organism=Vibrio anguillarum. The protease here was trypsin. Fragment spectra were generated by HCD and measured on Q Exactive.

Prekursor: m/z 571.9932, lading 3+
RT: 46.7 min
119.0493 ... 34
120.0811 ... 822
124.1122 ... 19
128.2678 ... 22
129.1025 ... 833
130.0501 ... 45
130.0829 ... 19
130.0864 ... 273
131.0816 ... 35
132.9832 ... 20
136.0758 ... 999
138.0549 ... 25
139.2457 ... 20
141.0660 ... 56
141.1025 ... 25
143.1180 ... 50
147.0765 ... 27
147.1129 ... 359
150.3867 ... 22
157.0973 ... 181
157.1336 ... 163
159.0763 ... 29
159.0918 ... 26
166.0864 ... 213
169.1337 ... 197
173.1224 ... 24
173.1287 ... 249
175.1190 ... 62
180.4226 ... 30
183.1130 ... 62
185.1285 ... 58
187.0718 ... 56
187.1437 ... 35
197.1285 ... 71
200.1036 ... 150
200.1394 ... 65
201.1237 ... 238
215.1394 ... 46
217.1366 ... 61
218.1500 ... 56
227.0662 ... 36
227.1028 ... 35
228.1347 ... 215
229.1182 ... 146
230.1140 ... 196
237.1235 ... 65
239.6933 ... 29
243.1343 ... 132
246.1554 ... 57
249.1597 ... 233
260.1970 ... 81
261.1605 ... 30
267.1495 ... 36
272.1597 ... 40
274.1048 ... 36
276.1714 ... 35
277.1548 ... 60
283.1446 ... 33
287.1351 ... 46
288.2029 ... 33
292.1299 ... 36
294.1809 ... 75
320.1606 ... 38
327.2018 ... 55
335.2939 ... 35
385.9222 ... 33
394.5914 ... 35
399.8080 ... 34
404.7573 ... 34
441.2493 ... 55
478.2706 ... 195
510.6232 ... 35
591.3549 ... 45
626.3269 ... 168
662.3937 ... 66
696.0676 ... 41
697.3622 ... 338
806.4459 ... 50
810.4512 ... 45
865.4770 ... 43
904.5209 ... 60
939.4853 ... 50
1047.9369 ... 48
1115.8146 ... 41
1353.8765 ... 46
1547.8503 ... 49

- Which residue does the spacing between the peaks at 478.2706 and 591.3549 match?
  The peaks are 113.0843 apart, matching leucine or isoleucine (L/I) with residue mass 113.0841.

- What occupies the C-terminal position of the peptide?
  Lysine (K)

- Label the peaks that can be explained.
  * 147.1129 = y1
* 260.1970 = y2
* 478.2706 = y4
* 591.3549 = y5
* 662.3937 = y6
* 904.5209 = y8
* 626.3269 = b6
* 697.3622 = b7
* 810.4512 = b8
* 939.4853 = b9
* 129.1025 = y1-H2O
* 130.0864 = y1-NH3

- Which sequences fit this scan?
  RPVSADAIELAISMIK
Conf.: secure

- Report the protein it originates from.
  Transcriptional repressor NrdR (nrdR, A0A191W5T8), residues 77 to 92.

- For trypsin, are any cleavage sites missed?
  No missed sites.

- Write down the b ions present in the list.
  b6, b7, b8 and b9.

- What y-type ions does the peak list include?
  y1, y2, y4, y5, y6 and y8.